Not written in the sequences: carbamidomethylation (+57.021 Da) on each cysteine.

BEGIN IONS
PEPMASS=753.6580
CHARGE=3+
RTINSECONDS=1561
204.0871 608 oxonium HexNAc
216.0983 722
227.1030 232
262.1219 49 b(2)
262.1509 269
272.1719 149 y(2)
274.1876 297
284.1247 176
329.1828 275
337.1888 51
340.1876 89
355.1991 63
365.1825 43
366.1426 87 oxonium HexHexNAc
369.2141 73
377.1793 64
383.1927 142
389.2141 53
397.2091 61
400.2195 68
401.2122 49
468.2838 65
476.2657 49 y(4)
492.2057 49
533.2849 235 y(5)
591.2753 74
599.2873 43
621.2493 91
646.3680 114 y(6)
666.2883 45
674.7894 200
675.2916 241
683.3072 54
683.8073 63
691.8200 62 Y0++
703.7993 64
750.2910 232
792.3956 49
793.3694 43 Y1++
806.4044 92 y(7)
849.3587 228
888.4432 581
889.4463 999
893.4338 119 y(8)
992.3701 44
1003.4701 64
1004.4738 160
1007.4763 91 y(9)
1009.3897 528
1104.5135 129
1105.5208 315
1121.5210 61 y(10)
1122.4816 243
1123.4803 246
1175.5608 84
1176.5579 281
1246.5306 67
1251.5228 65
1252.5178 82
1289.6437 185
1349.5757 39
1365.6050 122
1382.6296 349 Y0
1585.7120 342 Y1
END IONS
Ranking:
1) FNNNSCLGGFPR, glycosylated (about 876 Da of glycan, composition uncertain) - 90%

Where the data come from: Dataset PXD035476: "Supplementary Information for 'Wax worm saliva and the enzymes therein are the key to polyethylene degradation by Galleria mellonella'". The sample under study is from Galleria mellonella. Experimental condition: material: saliva; time: larva; medium: beeswax. The protein sample was treated with trypsin for digestion. Measured on Q Exactive HF.